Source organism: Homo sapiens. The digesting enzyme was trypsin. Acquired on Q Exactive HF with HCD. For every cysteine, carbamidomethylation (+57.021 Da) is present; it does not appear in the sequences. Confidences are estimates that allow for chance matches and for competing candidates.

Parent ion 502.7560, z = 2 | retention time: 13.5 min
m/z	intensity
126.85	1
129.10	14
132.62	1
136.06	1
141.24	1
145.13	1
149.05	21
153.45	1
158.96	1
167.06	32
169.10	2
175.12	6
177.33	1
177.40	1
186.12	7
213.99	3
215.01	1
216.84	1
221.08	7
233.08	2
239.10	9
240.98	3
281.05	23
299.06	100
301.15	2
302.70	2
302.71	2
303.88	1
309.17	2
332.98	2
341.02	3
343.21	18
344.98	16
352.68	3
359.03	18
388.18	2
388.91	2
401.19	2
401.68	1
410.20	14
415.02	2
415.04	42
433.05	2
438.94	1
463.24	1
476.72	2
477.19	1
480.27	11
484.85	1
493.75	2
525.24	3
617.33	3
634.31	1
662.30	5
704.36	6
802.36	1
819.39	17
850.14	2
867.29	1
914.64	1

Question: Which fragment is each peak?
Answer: 175.12: y(1), 343.21: y(3), 480.27: y(4), 617.33: y(5), 309.17: y(5)^2, 704.36: y(6), 352.68: y(6)^2, 819.39: y(7), 410.20: y(7)^2, 186.12: b(2), 301.15: b(3), 388.18: b(4), 525.24: b(5), 662.30: b(6), 463.24: y(4)-17, 802.36: y(7)-17, 401.19: y(7)-18^2, 401.68: y(7)-17^2, 169.10: b(2)-17, 634.31: a(6), 493.75: prec-18^2, 477.19: int. DSHH

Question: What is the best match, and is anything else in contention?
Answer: GKDSHHPAR
Estimated probability: 99%

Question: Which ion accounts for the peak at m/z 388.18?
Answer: The ion b(4) accounts for m/z 388.18: the first 4 residues (GKDS), charge 1+.

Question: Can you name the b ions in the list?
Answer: b2, b3, b4, b5 and b6.

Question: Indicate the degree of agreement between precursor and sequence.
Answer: Using the theoretical m/z of 502.7547, one obtains an error of +2.7 ppm.

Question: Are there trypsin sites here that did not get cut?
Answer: It contains 1, located after K2.